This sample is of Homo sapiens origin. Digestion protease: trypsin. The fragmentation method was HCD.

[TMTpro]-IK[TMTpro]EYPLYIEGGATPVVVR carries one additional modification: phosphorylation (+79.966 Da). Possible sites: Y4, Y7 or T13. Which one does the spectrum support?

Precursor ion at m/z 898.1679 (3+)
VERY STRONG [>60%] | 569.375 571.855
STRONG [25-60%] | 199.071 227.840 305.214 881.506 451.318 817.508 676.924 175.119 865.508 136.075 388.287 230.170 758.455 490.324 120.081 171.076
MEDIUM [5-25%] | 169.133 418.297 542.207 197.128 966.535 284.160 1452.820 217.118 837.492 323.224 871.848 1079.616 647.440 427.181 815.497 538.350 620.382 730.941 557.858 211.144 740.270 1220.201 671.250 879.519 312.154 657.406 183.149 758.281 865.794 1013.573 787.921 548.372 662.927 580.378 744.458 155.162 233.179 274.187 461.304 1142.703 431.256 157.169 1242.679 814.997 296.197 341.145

The peptide is [TMTpro]-IK[TMTpro]EYPLYIEGGAT[Phospho]PVVVR; the site is T13. Judged by b7++ at 758.455, b8++ at 814.997 and b9++ at 879.519, the fit is to T13 and not to Y7. What is seen for b4++ at 571.855, b6++ at 676.924 and b7++ at 758.455 fits T13 and does not fit Y4.

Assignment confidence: firm
Ion assignments:
136.075 immonium Y
175.119 y1
274.187 y2
296.197 internal PVV
305.214 tag ion
418.297 b1
490.324 b3++
569.375 y5
571.855 b4++
620.382 b5++
676.924 b6++
758.455 b7++
814.997 b8++
815.497 b8++ iso1
837.492 y9-H3PO4
865.508 precursor-H3PO4+++
879.519 b9++
966.535 y10-H3PO4
1013.573 b13-H3PO4++
1079.616 y11-H3PO4
1142.703 b4
1242.679 y12-H3PO4
1452.820 y14-H3PO4